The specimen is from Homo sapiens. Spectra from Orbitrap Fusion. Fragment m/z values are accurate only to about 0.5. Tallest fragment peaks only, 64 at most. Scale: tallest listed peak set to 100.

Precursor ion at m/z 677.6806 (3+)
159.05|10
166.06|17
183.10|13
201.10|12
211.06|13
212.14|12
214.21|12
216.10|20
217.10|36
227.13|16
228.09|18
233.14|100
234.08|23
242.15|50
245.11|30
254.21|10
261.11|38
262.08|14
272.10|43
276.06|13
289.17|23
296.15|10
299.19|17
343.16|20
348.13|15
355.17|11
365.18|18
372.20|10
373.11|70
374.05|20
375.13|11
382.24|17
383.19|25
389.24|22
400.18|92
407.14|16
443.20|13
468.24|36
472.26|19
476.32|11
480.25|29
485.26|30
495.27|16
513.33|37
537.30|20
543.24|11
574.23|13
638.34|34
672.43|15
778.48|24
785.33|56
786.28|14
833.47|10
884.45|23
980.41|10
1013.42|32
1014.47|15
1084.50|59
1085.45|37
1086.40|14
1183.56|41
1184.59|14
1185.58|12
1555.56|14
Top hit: FLSQPFQVAEVFTGHMGK[Label:13C(6)15N(2)] [firm]
Modified residues: a heavy SILAC label on K18 | Molecular formula: C88[13C]6H139N21[15N]2O25S | Precursor mass error: +1.2 ppm | Share of listed intensity explained: 40% | Bond coverage: 13 of 17 | Source protein: ATP synthase F(1) complex subunit beta, mitochondrial (ATP5F1B, P06576) | Species: Homo sapiens | Measured neutral mass: 2030.020 Da
Peak identities: 212.14: y2, 343.16: y3, 480.25: y4, 537.30: y5, 638.34: y6, 785.33: y7, 884.45: y8, 1013.42: y9, 1084.50: y10, 543.24: y10^2, 1183.56: y11, 778.48: y14^2, 261.11: b2, 348.13: b3, 476.32: b4, 574.23: b10^2, 833.47: y15-H2O^2, 233.14: a2, 786.28: y7 13C, 1014.47: y9 13C, 1085.45: y10 13C, 1184.59: y11 13C